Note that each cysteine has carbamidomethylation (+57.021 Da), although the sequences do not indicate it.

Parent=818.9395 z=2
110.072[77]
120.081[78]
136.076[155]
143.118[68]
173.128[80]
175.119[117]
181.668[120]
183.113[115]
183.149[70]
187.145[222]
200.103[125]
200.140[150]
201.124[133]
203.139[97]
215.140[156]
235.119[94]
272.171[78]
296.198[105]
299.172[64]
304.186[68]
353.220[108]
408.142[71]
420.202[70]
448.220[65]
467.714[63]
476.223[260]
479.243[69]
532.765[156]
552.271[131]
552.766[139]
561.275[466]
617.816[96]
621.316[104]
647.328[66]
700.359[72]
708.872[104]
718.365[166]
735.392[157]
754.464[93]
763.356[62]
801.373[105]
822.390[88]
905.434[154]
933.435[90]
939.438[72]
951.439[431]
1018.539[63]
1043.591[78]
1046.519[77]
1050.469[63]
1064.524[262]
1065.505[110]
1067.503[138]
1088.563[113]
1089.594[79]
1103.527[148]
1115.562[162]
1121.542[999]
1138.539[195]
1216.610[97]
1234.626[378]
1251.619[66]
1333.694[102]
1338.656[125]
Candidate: HPMLAASNELGLVTLA - confident, 99%
Elemental formula: C72H121N19O22S; Calculated mass: 1635.8654 Da; Intensity explained: 60%; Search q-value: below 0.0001; Source protein: Glycogen phosphorylase (glgP, P9WMW1); Protein positions: 848-863; Residues whose order the peaks leave open: H1-P2, M3-L4, S7-N8, L15-A16
Fragment assignments:
110.072: Imm-H
173.128: internal VT-CO
183.113: internal VT-H2O
187.145: internal TL-CO
201.124: internal VT
203.139: y2
215.140: internal TL
235.119: b2
304.186: y3
467.714: b9-NH3++
476.223: b9++
479.243: b4
532.765: b10++
552.271: b11-H2O++
552.766: b11-NH3++
561.275: b11++
617.816: b12++
621.316: b6
708.872: b14-H2O++
822.390: b8
933.435: b9-H2O
951.439: b9
1046.519: b10-H2O
1064.524: b10
1103.527: b11-H2O
1121.542: b11
1216.610: b12-H2O
1234.626: b12
1333.694: b13

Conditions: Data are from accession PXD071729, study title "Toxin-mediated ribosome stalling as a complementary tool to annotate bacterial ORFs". The sample was obtained from Mycobacterium tuberculosis H37Rv. For digestion, trypsin was used. The mass spectrometer used for acquisition was Orbitrap Eclipse.